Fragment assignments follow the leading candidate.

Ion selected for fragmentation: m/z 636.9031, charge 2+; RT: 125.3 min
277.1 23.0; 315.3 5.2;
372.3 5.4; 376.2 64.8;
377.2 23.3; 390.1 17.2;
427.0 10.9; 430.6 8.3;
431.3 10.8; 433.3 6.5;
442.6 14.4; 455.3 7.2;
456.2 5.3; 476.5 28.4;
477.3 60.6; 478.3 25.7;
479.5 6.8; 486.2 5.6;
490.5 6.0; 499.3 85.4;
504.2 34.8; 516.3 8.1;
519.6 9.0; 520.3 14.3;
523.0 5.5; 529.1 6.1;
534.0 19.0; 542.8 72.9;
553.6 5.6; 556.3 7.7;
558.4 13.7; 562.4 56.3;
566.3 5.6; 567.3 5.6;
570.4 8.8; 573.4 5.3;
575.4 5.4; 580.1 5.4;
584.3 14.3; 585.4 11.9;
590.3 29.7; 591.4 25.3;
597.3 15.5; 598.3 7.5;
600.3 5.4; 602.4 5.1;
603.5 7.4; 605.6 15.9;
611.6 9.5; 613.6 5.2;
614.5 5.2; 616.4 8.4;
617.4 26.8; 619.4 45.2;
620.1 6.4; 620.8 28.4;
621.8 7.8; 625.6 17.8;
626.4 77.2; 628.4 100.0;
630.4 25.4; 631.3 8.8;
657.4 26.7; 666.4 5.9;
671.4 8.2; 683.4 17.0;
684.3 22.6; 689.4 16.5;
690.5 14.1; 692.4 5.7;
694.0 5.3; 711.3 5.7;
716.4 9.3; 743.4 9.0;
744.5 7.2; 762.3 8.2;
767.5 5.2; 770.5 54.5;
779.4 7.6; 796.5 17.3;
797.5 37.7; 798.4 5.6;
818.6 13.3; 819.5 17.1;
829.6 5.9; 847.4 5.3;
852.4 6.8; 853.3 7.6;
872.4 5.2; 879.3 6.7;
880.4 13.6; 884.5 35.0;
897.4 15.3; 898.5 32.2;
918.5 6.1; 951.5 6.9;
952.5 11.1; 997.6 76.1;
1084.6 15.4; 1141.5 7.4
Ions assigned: {"376.2": "y(1)", "377.2": "y(1) M+1", "455.3": "b(4)", "477.3": "y(2)", "478.3": "y(2) M+1", "556.3": "a(5)", "566.3": "b(5)-H2O", "573.4": "y(3)-NH3", "584.3": "b(5)", "590.3": "y(3)", "683.4": "b(6)", "689.4": "y(4)", "796.5": "b(7)", "818.6": "y(5)", "897.4": "b(8)"}
Putative peptide: EILVEVLTK(tmt) - 99%
Calculated mass: 1271.7903 Da
Error: +1.0 ppm
Share of listed intensity explained: 18%
Bond coverage: 5 of 8
Taxon: Homo sapiens
Precursor neutral mass: 1271.792 Da
Order taken from the database: E1-V4

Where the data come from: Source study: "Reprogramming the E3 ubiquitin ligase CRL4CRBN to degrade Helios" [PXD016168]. The sample was prepared from Homo sapiens. Experimental condition: run type: fraction series; strain: Jurkat; material: cells; health: T-cell acute lymphoblastic leukemia cell line; time: 4 hours; tmt channels: vehicle (DMSO) x3, ALV1 1 µM, ALV2 1 µM; fraction: 6. Proteins were cut into peptides with trypsin. Spectra were acquired by CID fragmentation; the instrument was Orbitrap Fusion Lumos. MS2 resolution: low (0.5 m/z tolerance).